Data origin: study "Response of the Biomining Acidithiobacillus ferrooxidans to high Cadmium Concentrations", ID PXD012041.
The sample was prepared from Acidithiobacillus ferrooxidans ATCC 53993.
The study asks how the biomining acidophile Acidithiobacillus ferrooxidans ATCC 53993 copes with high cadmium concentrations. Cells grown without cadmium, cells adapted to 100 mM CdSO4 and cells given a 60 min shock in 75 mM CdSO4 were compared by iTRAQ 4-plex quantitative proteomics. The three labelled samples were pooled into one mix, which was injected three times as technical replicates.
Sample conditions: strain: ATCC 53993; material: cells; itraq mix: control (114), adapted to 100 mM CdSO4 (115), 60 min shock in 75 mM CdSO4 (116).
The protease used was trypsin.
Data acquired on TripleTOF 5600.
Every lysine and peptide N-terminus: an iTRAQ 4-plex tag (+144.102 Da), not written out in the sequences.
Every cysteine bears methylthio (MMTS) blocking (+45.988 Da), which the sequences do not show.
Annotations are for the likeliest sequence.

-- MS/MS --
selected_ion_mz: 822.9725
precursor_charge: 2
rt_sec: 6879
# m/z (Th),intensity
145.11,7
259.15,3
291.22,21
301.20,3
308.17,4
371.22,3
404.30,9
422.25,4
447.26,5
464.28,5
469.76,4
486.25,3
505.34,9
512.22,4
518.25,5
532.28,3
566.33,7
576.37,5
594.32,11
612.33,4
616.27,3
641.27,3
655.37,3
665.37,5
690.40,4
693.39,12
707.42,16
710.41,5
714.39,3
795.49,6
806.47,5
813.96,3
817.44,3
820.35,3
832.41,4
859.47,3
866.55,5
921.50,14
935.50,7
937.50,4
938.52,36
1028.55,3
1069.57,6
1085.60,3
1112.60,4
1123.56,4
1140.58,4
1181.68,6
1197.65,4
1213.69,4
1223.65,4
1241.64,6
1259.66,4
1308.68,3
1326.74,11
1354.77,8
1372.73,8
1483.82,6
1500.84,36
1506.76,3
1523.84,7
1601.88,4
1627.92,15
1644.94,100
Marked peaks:
  1644.94 precursor
  938.52 b6
  291.22 y1
  707.42 y5
  921.50 b6-17
  693.39 b4-17
  594.32 b3-17
  404.30 y2
  505.34 y3
  1241.64 b9
  1069.57 b7
  1181.68 y9
  464.28 b2
  576.37 y4
  806.47 b5-17
  710.41 b4
  1112.60 a8
  1123.56 b8-17
  690.40 y5-17
  1140.58 b8
  308.17 b1
  469.76 b6(2+)
  1223.65 b9-18
  612.33 b9-18(2+)
  813.96 precursor-18(2+)
ID: YRFVIDMATLK
Posterior probability: 0.99
Modifications: only the fixed ones
Share of listed intensity explained: 58%
Bond coverage: 8 of 10
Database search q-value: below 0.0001
Residues the ladder does not order: F3-V4, I5-D6